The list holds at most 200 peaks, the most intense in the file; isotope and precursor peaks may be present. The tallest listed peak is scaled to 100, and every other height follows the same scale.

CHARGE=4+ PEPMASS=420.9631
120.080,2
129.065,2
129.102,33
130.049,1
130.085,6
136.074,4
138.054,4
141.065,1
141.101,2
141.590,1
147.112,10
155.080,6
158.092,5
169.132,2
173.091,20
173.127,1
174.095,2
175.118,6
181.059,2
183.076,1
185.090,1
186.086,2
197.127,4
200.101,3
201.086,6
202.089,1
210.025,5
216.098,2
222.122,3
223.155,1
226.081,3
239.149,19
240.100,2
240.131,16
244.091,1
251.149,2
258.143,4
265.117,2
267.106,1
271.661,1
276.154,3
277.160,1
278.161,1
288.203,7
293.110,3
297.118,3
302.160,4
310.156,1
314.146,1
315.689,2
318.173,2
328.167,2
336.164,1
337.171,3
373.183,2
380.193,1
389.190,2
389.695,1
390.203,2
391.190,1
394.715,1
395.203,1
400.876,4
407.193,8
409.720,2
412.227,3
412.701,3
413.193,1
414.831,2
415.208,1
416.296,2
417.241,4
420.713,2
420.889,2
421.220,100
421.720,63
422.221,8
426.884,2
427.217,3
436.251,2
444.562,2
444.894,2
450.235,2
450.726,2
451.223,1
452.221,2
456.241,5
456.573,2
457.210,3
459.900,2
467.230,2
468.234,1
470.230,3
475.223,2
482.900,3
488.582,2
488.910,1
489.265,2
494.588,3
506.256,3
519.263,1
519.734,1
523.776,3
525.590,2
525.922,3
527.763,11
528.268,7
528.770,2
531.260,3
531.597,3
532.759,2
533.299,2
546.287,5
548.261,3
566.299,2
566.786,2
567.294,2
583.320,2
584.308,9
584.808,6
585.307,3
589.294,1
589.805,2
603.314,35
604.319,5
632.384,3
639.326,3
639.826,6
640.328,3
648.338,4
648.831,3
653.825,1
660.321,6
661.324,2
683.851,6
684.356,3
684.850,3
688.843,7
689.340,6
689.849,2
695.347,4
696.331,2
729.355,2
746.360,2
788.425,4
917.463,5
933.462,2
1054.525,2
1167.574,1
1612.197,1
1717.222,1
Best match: AENAQLHEKNEELR (almost certain, 99%)
Mass error: +0.3 ppm; Explained intensity: 23%; Bond coverage: 12 of 13; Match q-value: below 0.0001; Source protein: Ribosome-binding protein 1 (tcc-1, Q9GRZ9); Taxon: Caenorhabditis elegans
Peaks accounted for:
y1-NH3 158.092
a2 173.091
a2 iso1 174.095
y1 175.118
b2-H2O 183.076
b2 201.086
b2 iso1 202.089
y2 288.203
b3-H2O 297.118
int(NAQ) 314.146
int(LHE) 380.193
y6++ 394.715
int(HEK) 395.203
y3 417.241
y7-H2O++ 450.235
y7-NH3++ 450.726
y11+++ 456.241
y11+++ iso1 456.573
y8++ 527.763
y8++ iso1 528.268
y8++ iso2 528.770
y4 546.287
y9++ 584.308
y9++ iso1 584.808
y9++ iso2 585.307
y10-H2O++ 639.326
y10-NH3++ 639.826
y10-NH3++ iso1 640.328
y10++ 648.338
y5 660.321
y5 iso1 661.324
y11++ 683.851
y11++ iso1 684.356
b7-H2O 746.360
y6 788.425
y7 917.463
y8 1054.525

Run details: Species sampled: Caenorhabditis elegans. The sample: material: embryos; treatment: heat stress (26 °C); extract: GFP-Trap immunoprecipitation. Enzyme used for proteolysis: trypsin. Peptides were fragmented with HCD and the spectra were recorded on Orbitrap Exploris 480.